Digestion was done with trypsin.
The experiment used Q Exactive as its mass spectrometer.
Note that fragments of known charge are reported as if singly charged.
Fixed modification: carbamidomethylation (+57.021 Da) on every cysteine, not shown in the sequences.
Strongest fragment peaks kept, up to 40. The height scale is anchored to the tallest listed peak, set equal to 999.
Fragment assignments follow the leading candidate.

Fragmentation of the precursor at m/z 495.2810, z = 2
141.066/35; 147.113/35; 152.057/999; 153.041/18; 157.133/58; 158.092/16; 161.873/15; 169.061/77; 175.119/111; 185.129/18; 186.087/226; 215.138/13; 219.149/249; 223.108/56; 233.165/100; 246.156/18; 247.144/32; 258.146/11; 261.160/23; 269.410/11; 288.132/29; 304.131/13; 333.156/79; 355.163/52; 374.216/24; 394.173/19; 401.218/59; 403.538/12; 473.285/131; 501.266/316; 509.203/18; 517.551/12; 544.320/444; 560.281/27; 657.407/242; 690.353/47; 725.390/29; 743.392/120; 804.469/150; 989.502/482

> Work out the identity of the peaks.
175.119 (y1 +R) | 246.156 (y2 +A) | 374.216 (y3 +Q) | 473.285 (y4 +V) | 544.320 (y5 +A) | 657.407 (y6 +L) | 804.469 (y7 +F) | 186.087 (b2 +AN) | 333.156 (b3 +F) | 169.061 (b2-NH3) | 158.092 (a2)

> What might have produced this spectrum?
ANFLAVQAR
Estimated confidence: firm
Alternative assignments: nothing close

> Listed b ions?
b2 and b3.